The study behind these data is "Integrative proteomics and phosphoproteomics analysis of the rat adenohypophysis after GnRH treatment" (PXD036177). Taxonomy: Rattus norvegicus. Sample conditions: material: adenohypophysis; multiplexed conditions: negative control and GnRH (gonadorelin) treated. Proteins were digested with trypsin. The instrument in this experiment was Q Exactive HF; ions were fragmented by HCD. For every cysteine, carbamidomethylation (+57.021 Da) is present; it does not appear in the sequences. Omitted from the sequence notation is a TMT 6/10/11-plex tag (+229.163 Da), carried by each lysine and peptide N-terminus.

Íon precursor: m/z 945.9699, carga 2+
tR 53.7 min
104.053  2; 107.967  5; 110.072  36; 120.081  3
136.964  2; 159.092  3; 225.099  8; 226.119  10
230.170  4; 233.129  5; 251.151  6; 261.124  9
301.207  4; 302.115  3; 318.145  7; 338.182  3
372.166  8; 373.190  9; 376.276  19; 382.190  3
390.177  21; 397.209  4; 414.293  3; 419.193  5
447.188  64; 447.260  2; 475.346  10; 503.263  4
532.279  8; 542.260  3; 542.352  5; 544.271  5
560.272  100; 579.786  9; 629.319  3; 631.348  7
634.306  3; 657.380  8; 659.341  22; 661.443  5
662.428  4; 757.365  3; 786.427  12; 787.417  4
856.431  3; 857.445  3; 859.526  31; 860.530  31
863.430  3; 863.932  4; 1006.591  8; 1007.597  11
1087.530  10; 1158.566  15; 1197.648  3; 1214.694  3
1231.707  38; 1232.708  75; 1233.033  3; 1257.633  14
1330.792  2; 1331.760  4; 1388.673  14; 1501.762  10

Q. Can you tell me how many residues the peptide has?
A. 14 residues.

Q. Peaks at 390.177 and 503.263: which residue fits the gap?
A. The distance between the peaks is 113.086, which fits the residue mass of leucine or isoleucine (L/I), 113.084.

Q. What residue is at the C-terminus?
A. F = phenylalanine.

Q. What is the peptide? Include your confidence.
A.
* ALQDEWDAVMLHSF - 0.99

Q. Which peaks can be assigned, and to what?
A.
104.053 Imm-M
110.072 Imm-H
120.081 Imm-F
159.092 Imm-W
230.170 cleaved tag
301.207 b1
338.182 internal LHS
372.166 y3-H2O
382.190 internal MLH
390.177 y3
414.293 b2
503.263 y4
542.352 b3
634.306 y5
657.380 b4
786.427 b5
863.430 b13++
863.932 b13++ M+1
1087.530 b7
1158.566 b8
1257.633 b9
1388.673 b10
1501.762 b11

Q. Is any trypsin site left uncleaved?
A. Missed sites: 0.

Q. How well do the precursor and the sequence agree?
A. Calculated m/z 945.9665 implies an error of +3.6 ppm.

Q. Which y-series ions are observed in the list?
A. y3, y4 and y5.